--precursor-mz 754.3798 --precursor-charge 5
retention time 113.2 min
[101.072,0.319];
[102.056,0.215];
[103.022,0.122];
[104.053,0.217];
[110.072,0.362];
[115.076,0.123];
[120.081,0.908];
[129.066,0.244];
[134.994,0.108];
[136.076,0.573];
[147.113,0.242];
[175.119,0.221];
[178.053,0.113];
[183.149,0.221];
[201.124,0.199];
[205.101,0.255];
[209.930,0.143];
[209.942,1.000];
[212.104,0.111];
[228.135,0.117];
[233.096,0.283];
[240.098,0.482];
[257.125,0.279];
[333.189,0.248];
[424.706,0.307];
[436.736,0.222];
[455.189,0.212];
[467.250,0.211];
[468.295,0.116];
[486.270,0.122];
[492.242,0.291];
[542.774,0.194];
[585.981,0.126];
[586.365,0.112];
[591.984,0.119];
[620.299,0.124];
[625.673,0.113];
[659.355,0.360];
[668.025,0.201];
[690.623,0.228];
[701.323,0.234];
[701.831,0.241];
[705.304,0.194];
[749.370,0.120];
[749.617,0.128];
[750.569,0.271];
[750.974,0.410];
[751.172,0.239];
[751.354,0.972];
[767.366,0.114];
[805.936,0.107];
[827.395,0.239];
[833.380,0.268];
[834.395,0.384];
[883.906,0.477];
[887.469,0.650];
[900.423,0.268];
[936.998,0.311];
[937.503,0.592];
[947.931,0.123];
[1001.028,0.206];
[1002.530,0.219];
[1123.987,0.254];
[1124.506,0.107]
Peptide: DRKPFEVVAERPVSYVQTYTAMDLHADSLDGTR via the M+1 peak
Match confidence: fairly high
Other possibilities: none
Chemical formula: C164H256N46O54S
Intensity explained: 42%
Protein: Protein ZNF365 (ZNF365, Q70YC5)
Protein positions: 111-143
Protein's organism: Homo sapiens
Explained peaks: 101.072 imm(Q), 102.056 imm(E), 104.053 imm(M), 110.072 imm(H), 120.081 imm(F), 136.076 imm(Y), 175.119 y1, 333.189 y3, 436.736 b7 2+, 486.270 b8 2+, 542.774 y10 2+, 591.984 b15 3+, 701.323 y13 2+, 750.569 prec-H2O 5+, 805.936 b14 2+, 833.380 y15 2+, 834.395 y8, 883.906 y16 2+, 887.469 b15 2+, 936.998 b16 2+, 937.503 b16 2+ 13C, 947.931 y17 2+, 1001.028 b17 2+

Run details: Sample from Homo sapiens. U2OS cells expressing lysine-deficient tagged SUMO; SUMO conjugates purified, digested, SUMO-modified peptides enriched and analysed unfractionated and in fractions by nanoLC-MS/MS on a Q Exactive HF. Sample details: strain: U2OS; material: cells; method: Q Exactive HF. Peptides were generated by digestion with trypsin. Fragmentation = HCD.